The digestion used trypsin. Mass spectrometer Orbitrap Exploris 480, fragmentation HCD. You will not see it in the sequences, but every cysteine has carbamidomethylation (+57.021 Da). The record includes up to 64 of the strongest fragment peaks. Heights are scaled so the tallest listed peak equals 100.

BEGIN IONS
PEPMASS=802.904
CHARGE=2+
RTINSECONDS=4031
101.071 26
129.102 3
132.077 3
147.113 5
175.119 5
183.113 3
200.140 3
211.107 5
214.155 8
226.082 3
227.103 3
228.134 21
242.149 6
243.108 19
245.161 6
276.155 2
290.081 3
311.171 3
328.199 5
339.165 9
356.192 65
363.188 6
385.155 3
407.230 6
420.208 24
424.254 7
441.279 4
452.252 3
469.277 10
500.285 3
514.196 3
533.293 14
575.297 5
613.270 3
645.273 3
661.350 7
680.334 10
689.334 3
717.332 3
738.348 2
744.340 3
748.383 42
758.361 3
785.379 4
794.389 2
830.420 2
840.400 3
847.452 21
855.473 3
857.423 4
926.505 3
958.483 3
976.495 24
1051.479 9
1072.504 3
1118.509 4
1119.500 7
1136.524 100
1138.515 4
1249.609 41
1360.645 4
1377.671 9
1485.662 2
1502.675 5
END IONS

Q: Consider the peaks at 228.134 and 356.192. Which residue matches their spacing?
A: The gap equals 128.058 and corresponds to glutamine (Q), which has a residue mass of 128.059.

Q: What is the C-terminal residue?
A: K, that is, lysine.

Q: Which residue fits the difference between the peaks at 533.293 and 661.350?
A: The match is glutamine (Q): gap 128.057, residue mass 128.059.

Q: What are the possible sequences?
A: {"INQICEVSQIGSEK": 0.99}

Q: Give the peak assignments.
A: immonium Q 101.07; y1-18 129.10; y1 147.11; a2 200.14; b2-17 211.11; internal QI-28 214.16; b2 228.13; internal QI 242.15; internal NQ 243.11; y2 276.16; internal CE 290.08; a3 328.20; b3-17 339.17; b3 356.19; y3 363.19; y4 420.21; a4 441.28; b4-17 452.25; b4 469.28; y5 533.29; y6 661.35; y12-18^2 680.33; y12^2 689.33; y7 748.38; precursor-17^2 794.39; y8-17 830.42; b7-17 840.40; y8 847.45; b7 857.42; y9-18 958.48; y9 976.50; b9 1072.50; y10-18 1118.51; y10-17 1119.50; y10 1136.52; y11 1249.61; y12-17 1360.65; y12 1377.67

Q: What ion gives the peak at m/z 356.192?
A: m/z: 356.192 | Ion: b3 | Description: the first 3 residues (INQ), charge 1+

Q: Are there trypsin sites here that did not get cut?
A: There are none.

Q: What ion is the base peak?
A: m/z 1136.524 is y10: the last 10 residues (CEVSQIGSEK), charge 1+.

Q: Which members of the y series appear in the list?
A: y1, y2, y3, y4, y5, y6, y7, y8, y9, y10, y11 and y12.